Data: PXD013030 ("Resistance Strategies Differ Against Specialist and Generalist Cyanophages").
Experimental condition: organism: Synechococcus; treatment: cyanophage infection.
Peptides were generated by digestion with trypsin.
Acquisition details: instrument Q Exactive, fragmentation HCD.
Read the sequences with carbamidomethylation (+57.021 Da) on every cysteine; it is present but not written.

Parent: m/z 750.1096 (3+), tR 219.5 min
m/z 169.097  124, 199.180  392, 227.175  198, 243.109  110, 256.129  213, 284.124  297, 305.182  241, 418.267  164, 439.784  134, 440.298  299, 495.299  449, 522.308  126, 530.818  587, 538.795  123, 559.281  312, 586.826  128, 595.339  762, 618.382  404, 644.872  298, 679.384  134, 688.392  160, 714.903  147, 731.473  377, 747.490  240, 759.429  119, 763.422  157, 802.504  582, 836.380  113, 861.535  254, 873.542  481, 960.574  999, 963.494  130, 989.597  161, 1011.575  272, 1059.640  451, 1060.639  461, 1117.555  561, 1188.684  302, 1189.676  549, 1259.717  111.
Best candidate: LLGRPPINQAEVSAAISLIASK
Certainty: confident, 99%
Modified residues: none
Mass error: +5.3 ppm
Backbone bonds with an ion: 14 of 21
Neutral mass: 2247.307 Da
Cleavage: one end was not made by the enzyme
Order not shown by the fragments: G3-R4, P5-I7, S17-L18, A20-K22
Labelled peaks: 199.18 a2; 227.18 b2; 243.11 int NQ; 305.18 y3; 418.27 y4; 440.30 b4; 495.30 b9++; 522.31 b10-NH3++; 530.82 b10++; 586.83 b11-NH3++; 595.34 b11++; 618.38 y6; 644.87 b12++; 679.38 b13-H2O++; 688.39 b13++; 714.90 b14-H2O++; 731.47 y7; 747.49 b7; 759.43 b15++; 802.50 y8; 861.54 b8; 873.54 y9; 960.57 y10; 989.60 b9; 1011.58 y20++; 1059.64 y11; 1060.64 b10; 1188.68 y12; 1189.68 b11; 1259.72 y13